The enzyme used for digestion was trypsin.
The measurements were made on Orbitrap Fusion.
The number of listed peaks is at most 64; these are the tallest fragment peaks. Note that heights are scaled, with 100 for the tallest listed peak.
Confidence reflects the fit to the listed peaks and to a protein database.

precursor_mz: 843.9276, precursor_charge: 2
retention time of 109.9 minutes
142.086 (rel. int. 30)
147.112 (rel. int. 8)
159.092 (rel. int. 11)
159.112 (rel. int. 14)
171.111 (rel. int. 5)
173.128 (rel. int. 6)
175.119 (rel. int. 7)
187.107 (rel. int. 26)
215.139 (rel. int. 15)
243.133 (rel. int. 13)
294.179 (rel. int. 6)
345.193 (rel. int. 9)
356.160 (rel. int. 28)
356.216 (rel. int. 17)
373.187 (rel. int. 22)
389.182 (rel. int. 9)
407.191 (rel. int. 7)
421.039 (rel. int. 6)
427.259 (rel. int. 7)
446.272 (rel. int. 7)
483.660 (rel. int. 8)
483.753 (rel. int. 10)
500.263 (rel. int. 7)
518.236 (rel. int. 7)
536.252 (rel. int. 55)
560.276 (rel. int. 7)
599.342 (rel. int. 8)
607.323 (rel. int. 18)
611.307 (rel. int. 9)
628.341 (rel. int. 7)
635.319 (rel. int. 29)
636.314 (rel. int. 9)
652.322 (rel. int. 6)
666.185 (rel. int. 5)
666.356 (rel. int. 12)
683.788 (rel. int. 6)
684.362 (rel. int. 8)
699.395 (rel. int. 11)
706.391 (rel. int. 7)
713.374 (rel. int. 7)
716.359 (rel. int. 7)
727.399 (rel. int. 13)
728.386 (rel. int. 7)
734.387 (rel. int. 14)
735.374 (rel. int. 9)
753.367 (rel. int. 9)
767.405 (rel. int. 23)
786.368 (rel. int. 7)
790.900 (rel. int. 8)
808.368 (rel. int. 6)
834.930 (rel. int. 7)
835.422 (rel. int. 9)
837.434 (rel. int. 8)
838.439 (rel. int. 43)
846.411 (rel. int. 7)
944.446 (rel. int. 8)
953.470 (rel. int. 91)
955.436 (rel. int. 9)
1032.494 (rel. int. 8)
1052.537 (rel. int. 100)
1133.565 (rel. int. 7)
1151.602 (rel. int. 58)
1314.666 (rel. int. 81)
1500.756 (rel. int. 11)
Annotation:
m/z 175.12: y1
m/z 446.27: y4
m/z 666.36: y6
m/z 767.41: y7
m/z 838.44: y8
m/z 953.47: y9
m/z 1052.54: y10
m/z 1151.60: y11
m/z 1314.67: y12
m/z 1500.76: y13
m/z 373.19: b2
m/z 536.25: b3
m/z 635.32: b4
m/z 734.39: b5
m/z 356.16: b2-NH3
m/z 518.24: b3-H2O
m/z 159.11: a1
m/z 345.19: a2
m/z 607.32: a4
m/z 706.39: a5
m/z 834.93: precursor-H2O++
m/z 835.42: precursor-NH3++
m/z 171.11: int. LG
m/z 215.14: int. TL
m/z 159.09: imm W
Sequence: K(+58.01)WYVVDATGYTLGR (confidence 75%)
Measured neutral mass: 1685.841 Da